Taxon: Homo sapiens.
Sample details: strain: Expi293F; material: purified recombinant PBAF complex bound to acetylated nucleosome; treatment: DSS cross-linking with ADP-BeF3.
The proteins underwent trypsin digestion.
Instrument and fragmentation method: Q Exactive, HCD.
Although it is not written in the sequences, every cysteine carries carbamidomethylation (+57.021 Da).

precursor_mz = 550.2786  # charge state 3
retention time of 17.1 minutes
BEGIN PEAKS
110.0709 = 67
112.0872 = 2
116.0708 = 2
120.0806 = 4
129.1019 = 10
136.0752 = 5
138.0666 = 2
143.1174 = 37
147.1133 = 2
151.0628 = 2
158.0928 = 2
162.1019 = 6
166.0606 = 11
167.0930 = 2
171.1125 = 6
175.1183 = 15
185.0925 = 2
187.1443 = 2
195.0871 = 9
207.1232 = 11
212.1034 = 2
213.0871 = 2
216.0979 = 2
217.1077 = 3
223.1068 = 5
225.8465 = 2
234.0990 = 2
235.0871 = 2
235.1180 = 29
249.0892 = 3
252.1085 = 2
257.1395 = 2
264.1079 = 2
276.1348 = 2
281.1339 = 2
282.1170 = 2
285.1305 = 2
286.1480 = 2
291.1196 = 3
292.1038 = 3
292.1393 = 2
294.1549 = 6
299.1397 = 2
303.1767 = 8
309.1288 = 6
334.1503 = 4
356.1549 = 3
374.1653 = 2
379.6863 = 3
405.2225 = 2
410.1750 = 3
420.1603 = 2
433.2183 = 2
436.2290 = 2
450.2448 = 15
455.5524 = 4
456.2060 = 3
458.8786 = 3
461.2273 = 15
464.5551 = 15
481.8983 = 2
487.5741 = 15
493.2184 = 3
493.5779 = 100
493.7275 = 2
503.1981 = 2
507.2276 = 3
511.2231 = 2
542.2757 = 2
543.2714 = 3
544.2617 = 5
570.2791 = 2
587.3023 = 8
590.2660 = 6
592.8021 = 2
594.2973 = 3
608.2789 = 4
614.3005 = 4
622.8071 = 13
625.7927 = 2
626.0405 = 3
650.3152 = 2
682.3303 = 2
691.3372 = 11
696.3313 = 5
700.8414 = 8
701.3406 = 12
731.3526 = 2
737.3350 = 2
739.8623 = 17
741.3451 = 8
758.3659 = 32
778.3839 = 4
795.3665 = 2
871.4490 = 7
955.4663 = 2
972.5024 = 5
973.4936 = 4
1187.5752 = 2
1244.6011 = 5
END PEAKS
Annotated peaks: 110.0709 -> imm(H) | 112.0872 -> imm(R-NH3) | 120.0806 -> imm(F) | 143.1174 -> a(2)+ | 158.0928 -> y(1)-NH3+ | 167.0930 -> int. HG-CO | 171.1125 -> b(2)+ | 175.1183 -> y(1)+ | 195.0871 -> int. HG | 207.1232 -> int. PH-CO | 216.0979 -> int. SQ | 235.1180 -> int. PH | 252.1085 -> int. NH | 264.1079 -> int. HGS-H2O | 276.1348 -> int. FQ | 282.1170 -> int. HGS | 286.1480 -> y(2)-NH3+ | 292.1393 -> int. PHG | 294.1549 -> y(4)++ | 303.1767 -> y(2)+ | 309.1288 -> int. GNH | 374.1653 -> int. GSQT | 379.6863 -> y(6)++ | 405.2225 -> b(4)+ | 410.1750 -> int. HGSQ | 433.2183 -> y(3)-NH3+ | 436.2290 -> y(7)++ | 450.2448 -> y(3)+ | 461.2273 -> y(12)+++ | 493.5779 -> y(13)+++ | 507.2276 -> int. PHGSQ | 570.2791 -> y(4)-NH3+ | 587.3023 -> y(4)+ | 594.2973 -> y(10)++ | 608.2789 -> int. PHGSQT | 614.3005 -> y(11)-NH3++ | 622.8071 -> y(11)++ | 682.3303 -> y(12)-H2O++ | 691.3372 -> y(12)++ | 701.3406 -> y(5)+ | 731.3526 -> y(13)-NH3++ | 739.8623 -> y(13)++ | 741.3451 -> y(6)-NH3+ | 758.3659 -> y(6)+ | 778.3839 -> b(8)+ | 871.4490 -> y(7)+ | 955.4663 -> y(8)-NH3+ | 972.5024 -> y(8)+ | 1244.6011 -> y(11)+
Sequences that fit:
  GIPHGSQTIGNHFQR | 0.99
Modified residues: none; Formula: C71H109N25O21; Calculated monoisotopic mass: 1647.8230 Da; Explained intensity: 73%; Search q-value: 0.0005; Protein: AT-rich interactive domain-containing protein 2 (ARID2, Q68CP9); Protein positions: 638-652; Taxon: Homo sapiens; Observed mass: 1647.814 Da